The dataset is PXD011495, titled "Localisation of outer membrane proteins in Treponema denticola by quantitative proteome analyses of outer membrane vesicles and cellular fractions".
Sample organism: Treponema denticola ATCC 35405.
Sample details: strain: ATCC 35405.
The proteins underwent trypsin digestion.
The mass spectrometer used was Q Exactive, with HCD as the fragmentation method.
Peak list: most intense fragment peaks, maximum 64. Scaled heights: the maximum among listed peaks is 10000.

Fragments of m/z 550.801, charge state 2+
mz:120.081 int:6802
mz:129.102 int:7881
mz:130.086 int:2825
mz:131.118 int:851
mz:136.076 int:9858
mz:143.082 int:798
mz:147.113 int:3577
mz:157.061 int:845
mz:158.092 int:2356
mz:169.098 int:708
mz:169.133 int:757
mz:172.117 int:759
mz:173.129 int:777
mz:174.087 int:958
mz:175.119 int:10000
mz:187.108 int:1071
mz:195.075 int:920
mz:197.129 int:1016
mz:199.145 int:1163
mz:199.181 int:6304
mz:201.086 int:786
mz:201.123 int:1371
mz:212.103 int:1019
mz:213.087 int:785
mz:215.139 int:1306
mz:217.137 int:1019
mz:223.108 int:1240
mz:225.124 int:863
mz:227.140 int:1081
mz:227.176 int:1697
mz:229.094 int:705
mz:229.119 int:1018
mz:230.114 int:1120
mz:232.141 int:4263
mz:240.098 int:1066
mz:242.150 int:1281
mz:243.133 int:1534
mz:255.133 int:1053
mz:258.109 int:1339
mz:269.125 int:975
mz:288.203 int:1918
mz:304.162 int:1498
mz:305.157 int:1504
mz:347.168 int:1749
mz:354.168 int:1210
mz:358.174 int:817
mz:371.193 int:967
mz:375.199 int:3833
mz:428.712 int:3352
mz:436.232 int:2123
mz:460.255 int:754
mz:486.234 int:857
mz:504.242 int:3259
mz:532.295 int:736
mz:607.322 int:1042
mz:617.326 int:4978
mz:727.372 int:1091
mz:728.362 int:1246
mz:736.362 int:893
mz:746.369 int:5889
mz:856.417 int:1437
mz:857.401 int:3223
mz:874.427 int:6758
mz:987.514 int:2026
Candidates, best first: {"ILQELEAER": 0.99}
Calculated mass: 1099.5873 Da; Bonds covered: 8 of 8; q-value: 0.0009; Taxon: Treponema denticola; Observed mass: 1099.587 Da; Order not shown by the fragments: none
Fragment annotation:
mz:120.081 int:6802 <?>
mz:129.102 int:7881 <?>
mz:130.086 int:2825 <?>
mz:131.118 int:851 <?>
mz:136.076 int:9858 <?>
mz:143.082 int:798 <?>
mz:147.113 int:3577 <?>
mz:157.061 int:845 <?>
mz:158.092 int:2356 <y1-NH3>
mz:169.098 int:708 <?>
mz:169.133 int:757 <?>
mz:172.117 int:759 <?>
mz:173.129 int:777 <?>
mz:174.087 int:958 <?>
mz:175.119 int:10000 <y1>
mz:187.108 int:1071 <?>
mz:195.075 int:920 <?>
mz:197.129 int:1016 <?>
mz:199.145 int:1163 <?>
mz:199.181 int:6304 <a2>
mz:201.086 int:786 <int EA>
mz:201.123 int:1371 <?>
mz:212.103 int:1019 <?>
mz:213.087 int:785 <?>
mz:215.139 int:1306 <int EL-CO>
mz:217.137 int:1019 <?>
mz:223.108 int:1240 <?>
mz:225.124 int:863 <int EL-H2O>
mz:227.140 int:1081 <?>
mz:227.176 int:1697 <b2>
mz:229.094 int:705 <?>
mz:229.119 int:1018 <?>
mz:230.114 int:1120 <int QE-CO>
mz:232.141 int:4263 <?>
mz:240.098 int:1066 <int QE-H2O>
mz:242.150 int:1281 <int LQ>
mz:243.133 int:1534 <int EL>
mz:255.133 int:1053 <?>
mz:258.109 int:1339 <int QE>
mz:269.125 int:975 <?>
mz:288.203 int:1918 <?>
mz:304.162 int:1498 <y2>
mz:305.157 int:1504 <?>
mz:347.168 int:1749 <?>
mz:354.168 int:1210 <?>
mz:358.174 int:817 <y3-NH3>
mz:371.193 int:967 <int LQE>
mz:375.199 int:3833 <y3>
mz:428.712 int:3352 <y7-H2O++>
mz:436.232 int:2123 <?>
mz:460.255 int:754 <?>
mz:486.234 int:857 <y4-H2O>
mz:504.242 int:3259 <y4>
mz:532.295 int:736 <?>
mz:607.322 int:1042 <?>
mz:617.326 int:4978 <y5>
mz:727.372 int:1091 <?>
mz:728.362 int:1246 <y6-H2O>
mz:736.362 int:893 <?>
mz:746.369 int:5889 <y6>
mz:856.417 int:1437 <y7-H2O>
mz:857.401 int:3223 <y7-NH3>
mz:874.427 int:6758 <y7>
mz:987.514 int:2026 <y8>